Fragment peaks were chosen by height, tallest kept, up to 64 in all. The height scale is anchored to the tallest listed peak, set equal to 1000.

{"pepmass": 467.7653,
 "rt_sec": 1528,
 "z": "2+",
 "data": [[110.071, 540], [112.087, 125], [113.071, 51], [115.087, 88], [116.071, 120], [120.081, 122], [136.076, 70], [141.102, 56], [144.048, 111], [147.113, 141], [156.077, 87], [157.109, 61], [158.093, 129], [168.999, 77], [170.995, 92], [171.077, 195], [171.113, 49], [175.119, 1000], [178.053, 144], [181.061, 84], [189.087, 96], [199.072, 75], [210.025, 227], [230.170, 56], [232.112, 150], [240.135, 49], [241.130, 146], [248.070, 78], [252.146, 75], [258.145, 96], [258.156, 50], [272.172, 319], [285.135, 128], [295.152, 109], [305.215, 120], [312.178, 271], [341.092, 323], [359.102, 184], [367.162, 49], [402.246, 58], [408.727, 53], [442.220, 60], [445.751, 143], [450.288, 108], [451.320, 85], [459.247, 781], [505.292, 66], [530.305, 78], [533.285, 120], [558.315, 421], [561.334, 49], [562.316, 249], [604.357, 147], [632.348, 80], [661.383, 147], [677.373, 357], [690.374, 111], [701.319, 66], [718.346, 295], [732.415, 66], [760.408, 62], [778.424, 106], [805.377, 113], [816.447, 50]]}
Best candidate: TRFQVQR
Confidence: fairly confident
Modified residues: none | Theoretical neutral mass: 933.5144 Da | Mass error: +1.7 ppm | Matched intensity: 36% | Bonds covered: 5 of 6 | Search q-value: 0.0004 | Neutral mass: 933.516 Da | Order taken from the database: T1-R2
Ions assigned: 112.087 = imm. R-NH3, 120.081 = imm. F, 157.109 = y(1)-H2O, 158.093 = y(1)-NH3, 175.119 = y(1), 241.130 = b(2)-NH3, 258.156 = b(2), 402.246 = y(3), 408.727 = y(6)-NH3(2+), 459.247 = precursor-NH3(2+), 505.292 = a(4), 530.305 = y(4), 533.285 = b(4), 604.357 = a(5), 632.348 = b(5), 677.373 = y(5), 732.415 = a(6), 760.408 = b(6), 816.447 = y(6)-NH3

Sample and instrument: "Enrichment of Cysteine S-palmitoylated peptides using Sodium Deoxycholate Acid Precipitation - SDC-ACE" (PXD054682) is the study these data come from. Species listed for the study: Acyrthosiphon pisum and Mus musculus. The sample: material: tissue membrane protein fraction (pooled TMT mix of six tissues); tmt channels: kidney, heart, brain, liver, brown adipose tissue, white adipose tissue (2 replicates each), tissue mixture; extract: SDC-ACE enriched de-palmitoylated peptides; method: TMTpro labelling, high pH RP fractionation, Orbitrap Exploris 480, HCD; fraction: high pH fraction 05. Proteins were digested with trypsin. Fragmentation = HCD.